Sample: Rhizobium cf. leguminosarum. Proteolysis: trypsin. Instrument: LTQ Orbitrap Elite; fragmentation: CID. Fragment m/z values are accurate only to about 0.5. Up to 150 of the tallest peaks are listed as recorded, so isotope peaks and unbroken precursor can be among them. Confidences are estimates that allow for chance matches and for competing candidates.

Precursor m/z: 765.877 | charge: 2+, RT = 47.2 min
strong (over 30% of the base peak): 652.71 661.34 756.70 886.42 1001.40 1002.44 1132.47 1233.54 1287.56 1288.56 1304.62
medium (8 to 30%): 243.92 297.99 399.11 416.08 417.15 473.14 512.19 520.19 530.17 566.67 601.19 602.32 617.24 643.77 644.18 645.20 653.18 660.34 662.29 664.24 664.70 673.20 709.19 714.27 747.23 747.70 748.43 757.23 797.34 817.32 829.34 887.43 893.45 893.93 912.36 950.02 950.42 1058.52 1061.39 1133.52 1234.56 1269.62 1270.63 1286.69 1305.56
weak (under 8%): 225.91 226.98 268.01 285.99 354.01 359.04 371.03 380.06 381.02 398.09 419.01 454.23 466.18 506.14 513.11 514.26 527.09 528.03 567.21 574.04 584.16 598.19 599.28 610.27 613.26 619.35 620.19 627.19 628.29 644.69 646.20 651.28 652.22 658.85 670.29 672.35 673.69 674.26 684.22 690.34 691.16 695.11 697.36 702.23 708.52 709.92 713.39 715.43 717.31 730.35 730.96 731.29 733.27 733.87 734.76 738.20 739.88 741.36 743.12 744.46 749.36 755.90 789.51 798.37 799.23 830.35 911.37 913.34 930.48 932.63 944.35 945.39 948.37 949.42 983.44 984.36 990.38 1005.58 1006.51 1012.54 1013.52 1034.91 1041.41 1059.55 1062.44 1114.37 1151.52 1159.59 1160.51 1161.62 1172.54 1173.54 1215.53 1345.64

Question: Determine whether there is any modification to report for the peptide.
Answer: No, none to report.

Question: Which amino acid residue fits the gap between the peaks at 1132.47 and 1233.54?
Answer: Between the peaks lies a gap of 101.07, matching threonine (T), for which the residue mass is 101.05.

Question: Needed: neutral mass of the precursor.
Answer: The value is 1529.739 Da, the product of (m/z − 1.00728) and 2.

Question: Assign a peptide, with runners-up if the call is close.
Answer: LIATMDGDLQNDPK
Certainty: 99%

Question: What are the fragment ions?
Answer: {"243.92": "y2", "297.99": "b3", "359.04": "y3", "399.11": "b4", "473.14": "y4", "512.19": "b5-H2O", "530.17": "b5", "566.67": "y10²⁺", "601.19": "y5", "602.32": "y5 M+1", "617.24": "a6 or y11²⁺", "627.19": "b6-H2O", "645.20": "b6", "646.20": "b6 M+1", "652.71": "y12²⁺", "684.22": "b7-H2O", "702.23": "b7", "709.19": "y13²⁺", "714.27": "y6", "715.43": "y6 M+1", "756.70": "precursor-H2O²⁺", "799.23": "b8-H2O", "817.32": "b8", "829.34": "y7", "830.35": "y7 M+1", "886.42": "y8", "887.43": "y8 M+1", "912.36": "b9-H2O", "913.34": "b9-H2O M+1", "930.48": "b9", "983.44": "y9-H2O", "1001.40": "y9", "1002.44": "y9 M+1", "1041.41": "b10-NH3", "1058.52": "b10", "1059.55": "b10 M+1", "1132.47": "y10", "1133.52": "y10 M+1", "1172.54": "b11", "1215.53": "y11-H2O", "1233.54": "y11", "1234.56": "y11 M+1", "1269.62": "b12-H2O", "1270.63": "b12-H2O M+1", "1287.56": "b12", "1288.56": "b12 M+1", "1304.62": "y12", "1305.56": "y12 M+1"}

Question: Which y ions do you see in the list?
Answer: y2, y3, y4, y5, y6, y7, y8, y9, y10, y11, y12 and y13.

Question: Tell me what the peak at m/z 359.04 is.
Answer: m/z 359.04 corresponds to y3, i.e. the last 3 residues (DPK), charge 1+.

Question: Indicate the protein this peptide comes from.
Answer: Glycosyltransferase (ELI19_05675, A0ABD7PPK5, Rhizobium leguminosarum), residues 105 to 118 (not unique: other genes encoding it, 13).